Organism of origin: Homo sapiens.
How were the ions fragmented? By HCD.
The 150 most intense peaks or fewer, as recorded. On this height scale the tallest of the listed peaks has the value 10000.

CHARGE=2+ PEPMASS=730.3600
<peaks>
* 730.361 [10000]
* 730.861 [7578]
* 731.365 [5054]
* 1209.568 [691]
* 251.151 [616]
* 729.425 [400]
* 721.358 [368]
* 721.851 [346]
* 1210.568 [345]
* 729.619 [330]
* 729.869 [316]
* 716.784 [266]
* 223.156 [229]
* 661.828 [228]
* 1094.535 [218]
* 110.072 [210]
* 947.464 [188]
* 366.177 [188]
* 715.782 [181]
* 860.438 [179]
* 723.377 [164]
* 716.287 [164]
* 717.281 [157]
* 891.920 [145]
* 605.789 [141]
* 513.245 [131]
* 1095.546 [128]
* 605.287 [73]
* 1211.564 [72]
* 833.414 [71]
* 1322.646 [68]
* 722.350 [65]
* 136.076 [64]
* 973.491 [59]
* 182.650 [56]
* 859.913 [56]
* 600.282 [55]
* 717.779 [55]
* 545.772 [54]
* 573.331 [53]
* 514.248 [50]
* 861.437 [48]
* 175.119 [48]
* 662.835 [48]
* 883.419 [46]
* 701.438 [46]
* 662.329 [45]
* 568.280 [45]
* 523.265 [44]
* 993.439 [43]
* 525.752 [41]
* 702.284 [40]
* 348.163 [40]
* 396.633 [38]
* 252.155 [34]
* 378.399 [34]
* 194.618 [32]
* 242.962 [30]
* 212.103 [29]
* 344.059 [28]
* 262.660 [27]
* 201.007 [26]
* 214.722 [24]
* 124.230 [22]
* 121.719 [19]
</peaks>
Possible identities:
  HLDFSHSLSFGGR | near certain, 99%
Chemical formula: C65H94N20O19 | Theoretical neutral mass: 1458.7004 Da | Share of listed intensity explained: 90% | Bond coverage: 8 of 12 | Protein match: Transcription factor EB (TFEB, P19484) | Taxon: Homo sapiens | Precursor neutral mass: 1458.705 Da | Residues the ladder does not order: S7-L8, S9-G12
Peak assignments: 110.07 -> imm(H); 175.12 -> y1; 223.16 -> a2; 251.15 -> b2; 252.16 -> b2 isotope; 348.16 -> b3-H2O; 366.18 -> b3; 513.25 -> b4; 514.25 -> b4 isotope; 523.27 -> y5; 600.28 -> b5; 605.29 -> y11++; 605.79 -> b11-H2O++; 661.83 -> y12++; 662.33 -> y12++ isotope; 662.84 -> y12++ 2nd isotope; 721.36 -> parent-H2O++; 721.85 -> parent-NH3++; 722.35 -> parent-NH3++ isotope; 723.38 -> y7; 730.36 -> parent++; 730.86 -> parent++ isotope; 731.37 -> parent++ 2nd isotope; 860.44 -> y8; 861.44 -> y8 isotope; 947.46 -> y9; 1094.54 -> y10; 1095.55 -> y10 isotope; 1209.57 -> y11; 1210.57 -> y11 isotope; 1211.56 -> y11 2nd isotope; 1322.65 -> y12